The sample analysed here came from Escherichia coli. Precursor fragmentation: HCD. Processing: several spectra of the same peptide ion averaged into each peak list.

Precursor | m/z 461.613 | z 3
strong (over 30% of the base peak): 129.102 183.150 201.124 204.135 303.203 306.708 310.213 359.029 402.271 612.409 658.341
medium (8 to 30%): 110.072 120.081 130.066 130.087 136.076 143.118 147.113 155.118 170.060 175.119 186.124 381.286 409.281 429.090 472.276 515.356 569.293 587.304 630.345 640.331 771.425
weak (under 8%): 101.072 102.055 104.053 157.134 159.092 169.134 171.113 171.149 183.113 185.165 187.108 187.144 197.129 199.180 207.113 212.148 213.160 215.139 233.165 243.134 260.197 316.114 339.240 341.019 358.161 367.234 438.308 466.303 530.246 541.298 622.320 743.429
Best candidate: KTLEDAIPLVVGK, probability 0.99
Modified residues: none
Elemental formula: C63H111N15O19
Calculated mass: 1381.8181 Da
Explained intensity: 65%
Bonds covered: 9 of 12
Order taken from the database: K1-E4
Labelled peaks:
immonium E: 102.055
y1-H2O: 129.102
y1-NH3: 130.087
y1: 147.113
LV-CO internal: 185.165
y2-H2O: 186.124
y2-NH3: 187.108
TL-CO internal: 187.144
TL-H2O internal: 197.129
y2: 204.135
LV internal: 213.160
TL internal: 215.139
LE internal: 243.134
y3: 303.203
y6^2+: 306.708
PLV internal: 310.213
EDA internal: 316.114
LED internal: 358.161
y4: 402.271
PLVV internal: 409.281
PLVVG internal: 466.303
b4: 472.276
y5: 515.356
b5-H2O: 569.293
b5: 587.304
y6: 612.409
a6: 630.345
b6-H2O: 640.331
b6: 658.341
a7: 743.429
b7: 771.425